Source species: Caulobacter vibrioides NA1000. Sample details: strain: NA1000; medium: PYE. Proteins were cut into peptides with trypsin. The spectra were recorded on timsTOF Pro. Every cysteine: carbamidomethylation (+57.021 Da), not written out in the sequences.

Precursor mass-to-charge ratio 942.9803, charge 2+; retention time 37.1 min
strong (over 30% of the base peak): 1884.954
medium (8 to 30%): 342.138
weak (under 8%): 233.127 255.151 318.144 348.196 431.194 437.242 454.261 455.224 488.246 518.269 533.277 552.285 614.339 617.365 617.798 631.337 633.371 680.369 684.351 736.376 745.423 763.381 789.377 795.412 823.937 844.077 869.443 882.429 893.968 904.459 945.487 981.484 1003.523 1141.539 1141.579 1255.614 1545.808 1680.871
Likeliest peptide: VPYGTLLCVSDKPLHGE (very strong)
PTMs: only the fixed ones | Formula: C84H133N21O26S | Monoisotopic mass: 1883.9451 Da | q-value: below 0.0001 | Source protein: AMP nucleosidase (amn, A0A0H3C461) | Protein's organism: Caulobacter vibrioides | Termini: one end was not made by the enzyme | Order not shown by the fragments: V1-Y3, G4-T5
Matched peaks: y3 = 342.138; y4 = 455.224; y5 = 552.285; y6 = 680.369; y7 = 795.412; y8 = 882.429; y9 = 981.484; y10 = 1141.539; y12 2+ = 684.351; y14 2+ = 763.381; b5 = 518.269; b6 = 631.337; b8 = 904.459; b9 = 1003.523; b15 = 1680.871; b16 2+ = 869.443; precursor = 1884.954; internal PYG = 318.144; internal DKPL = 454.261